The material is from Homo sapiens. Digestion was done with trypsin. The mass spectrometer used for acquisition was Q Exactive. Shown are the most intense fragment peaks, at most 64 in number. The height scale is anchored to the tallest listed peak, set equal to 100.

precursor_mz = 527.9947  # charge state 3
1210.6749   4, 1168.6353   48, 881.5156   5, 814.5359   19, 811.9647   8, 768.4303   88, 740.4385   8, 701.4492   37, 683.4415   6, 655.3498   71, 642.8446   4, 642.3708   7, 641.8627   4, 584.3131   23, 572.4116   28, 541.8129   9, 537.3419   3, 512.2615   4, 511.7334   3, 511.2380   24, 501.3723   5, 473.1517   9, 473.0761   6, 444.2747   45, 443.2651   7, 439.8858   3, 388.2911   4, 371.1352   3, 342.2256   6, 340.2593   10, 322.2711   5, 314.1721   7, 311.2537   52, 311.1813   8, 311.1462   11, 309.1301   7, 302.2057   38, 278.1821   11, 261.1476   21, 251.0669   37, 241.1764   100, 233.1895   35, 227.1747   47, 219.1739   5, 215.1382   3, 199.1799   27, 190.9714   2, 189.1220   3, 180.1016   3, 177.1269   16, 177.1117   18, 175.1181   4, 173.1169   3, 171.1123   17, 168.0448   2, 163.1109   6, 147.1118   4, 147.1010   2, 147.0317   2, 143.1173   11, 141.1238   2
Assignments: y1 at 147.11, y3 at 388.29, y4 at 501.37, y5 at 572.41, y6 at 701.45, y7 at 814.54, b5 at 584.31, b6 at 655.35, b7 at 768.43, b8 at 881.52, y6-18 at 683.44, y6-18^2 at 342.23, a7 at 740.44, internal LEA at 314.17
Interpretation: ARQLDALLEALKLK [99%]
Modifications: none | Molecular formula: C71H128N20O20 | Error: +0.6 ppm | Share of listed intensity explained: 31% | Cleavages seen: 8 of 13 | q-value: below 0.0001 | Protein match: Laminin subunit beta-2 (LAMB2, P55268) | Order not fixed by the main ion series: A1-D5, K12-L13